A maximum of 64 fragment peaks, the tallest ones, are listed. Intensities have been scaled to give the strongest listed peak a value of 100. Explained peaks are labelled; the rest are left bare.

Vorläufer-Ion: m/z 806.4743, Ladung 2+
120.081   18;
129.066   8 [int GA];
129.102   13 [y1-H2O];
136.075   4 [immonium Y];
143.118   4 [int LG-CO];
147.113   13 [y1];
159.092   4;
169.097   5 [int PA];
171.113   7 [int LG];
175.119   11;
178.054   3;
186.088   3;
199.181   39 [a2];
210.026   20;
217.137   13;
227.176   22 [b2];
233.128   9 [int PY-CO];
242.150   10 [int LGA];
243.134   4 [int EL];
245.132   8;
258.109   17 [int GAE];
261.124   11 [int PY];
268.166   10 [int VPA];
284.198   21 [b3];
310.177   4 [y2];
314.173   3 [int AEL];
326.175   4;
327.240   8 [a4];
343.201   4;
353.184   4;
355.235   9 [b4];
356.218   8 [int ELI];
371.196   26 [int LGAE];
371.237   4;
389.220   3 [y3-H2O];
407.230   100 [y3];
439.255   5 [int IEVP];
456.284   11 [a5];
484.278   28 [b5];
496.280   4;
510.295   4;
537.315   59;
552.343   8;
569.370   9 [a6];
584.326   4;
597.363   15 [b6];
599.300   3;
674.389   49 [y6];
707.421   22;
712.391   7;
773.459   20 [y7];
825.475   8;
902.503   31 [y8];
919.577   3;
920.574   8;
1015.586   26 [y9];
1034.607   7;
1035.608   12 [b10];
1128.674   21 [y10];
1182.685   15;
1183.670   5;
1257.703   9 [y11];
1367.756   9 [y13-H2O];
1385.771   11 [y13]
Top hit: LLGAELIEVPAVPYK
Confidence in the match: 0.99
Close rivals: none
Chemical formula: C77H126N16O21
Calculated monoisotopic mass: 1610.9283 Da
Mass error: +3.5 ppm
Bonds covered: 12 of 14
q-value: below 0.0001
Neutral mass: 1610.934 Da
Residues the ladder does not order: A11-V12
Likely also present: MLGQFDLVGIPPAPR (2+, m/z 805.94): y1 (175.119), b2 (245.132), y5 (537.315), y7 (707.421), y9 (919.577), y10 (1034.607)

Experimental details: Proteolytic enzyme: trypsin. MS/MS acquired on Q Exactive.